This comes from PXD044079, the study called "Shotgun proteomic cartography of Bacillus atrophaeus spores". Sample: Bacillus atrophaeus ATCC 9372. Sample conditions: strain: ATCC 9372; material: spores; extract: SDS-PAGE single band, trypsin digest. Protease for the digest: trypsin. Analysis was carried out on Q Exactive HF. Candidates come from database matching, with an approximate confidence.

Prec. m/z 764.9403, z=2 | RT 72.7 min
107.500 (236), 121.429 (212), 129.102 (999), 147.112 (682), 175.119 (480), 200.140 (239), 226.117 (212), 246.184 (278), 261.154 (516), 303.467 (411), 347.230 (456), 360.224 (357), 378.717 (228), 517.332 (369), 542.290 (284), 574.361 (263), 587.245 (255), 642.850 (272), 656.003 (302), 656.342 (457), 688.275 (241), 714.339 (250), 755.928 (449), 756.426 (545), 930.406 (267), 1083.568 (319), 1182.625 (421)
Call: QRGEVLTLDAVTVK (prob. 0.90)
Mods: none
Chemical formula: C66H117N19O22
Error: +2.6 ppm
Cleavages seen: 5 of 13
Protein: Carbohydrate ABC transporter (ATP-binding protein) (BATR1942_13625, A0ABN3ZH58)
Position in protein: 252-265
Protein's organism: Bacillus atrophaeus
Order taken from the database: Q1-D9
Labelled peaks: 129.102 y1-18; 147.112 y1; 246.184 y2; 347.230 y3; 517.332 y5; 542.290 b10(2+); 755.928 prec-18(2+); 756.426 prec-17(2+); 1083.568 b10; 1182.625 b11